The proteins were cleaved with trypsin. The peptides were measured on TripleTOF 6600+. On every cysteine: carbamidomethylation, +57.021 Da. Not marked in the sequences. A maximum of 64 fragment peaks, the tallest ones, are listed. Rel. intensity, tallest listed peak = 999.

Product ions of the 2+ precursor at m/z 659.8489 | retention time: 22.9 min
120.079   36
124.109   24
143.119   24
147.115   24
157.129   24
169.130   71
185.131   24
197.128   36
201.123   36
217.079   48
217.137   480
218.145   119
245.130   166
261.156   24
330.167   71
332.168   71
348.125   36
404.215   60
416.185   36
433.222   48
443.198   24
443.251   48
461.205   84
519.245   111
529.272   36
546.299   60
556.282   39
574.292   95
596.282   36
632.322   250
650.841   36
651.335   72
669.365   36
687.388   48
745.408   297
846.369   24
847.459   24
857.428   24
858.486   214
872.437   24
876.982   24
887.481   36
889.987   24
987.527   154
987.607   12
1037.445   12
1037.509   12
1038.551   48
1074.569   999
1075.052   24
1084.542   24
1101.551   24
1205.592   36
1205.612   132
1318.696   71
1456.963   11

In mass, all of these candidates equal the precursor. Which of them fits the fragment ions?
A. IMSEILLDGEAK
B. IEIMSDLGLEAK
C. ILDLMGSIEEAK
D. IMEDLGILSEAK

Answer: A, IMSEILLDGEAK. Tally of matched b and y ions: 14 for A, 5 for B, 3 for C and 5 for D.

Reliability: 0.99
Fragment ions:
147.115 y1 +K
404.215 y4 +GEA
519.245 y5 +D
632.322 y6 +L
745.408 y7 +L
858.486 y8 +I
987.527 y9 +E
1074.569 y10 +S
1205.612 y11 +M
245.130 b2 +IM
332.168 b3 +S
461.205 b4 +E
574.292 b5 +I
1101.551 b10
201.123 y2-NH3
330.167 y3-NH3
529.272 y10-NH3++
443.198 b4-H2O
556.282 b5-H2O
669.365 b6-H2O
217.137 a2
546.299 a5
650.841 prec-H2O++
651.335 prec-NH3++
1318.696 prec
348.125 MSE internal
443.251 SEIL internal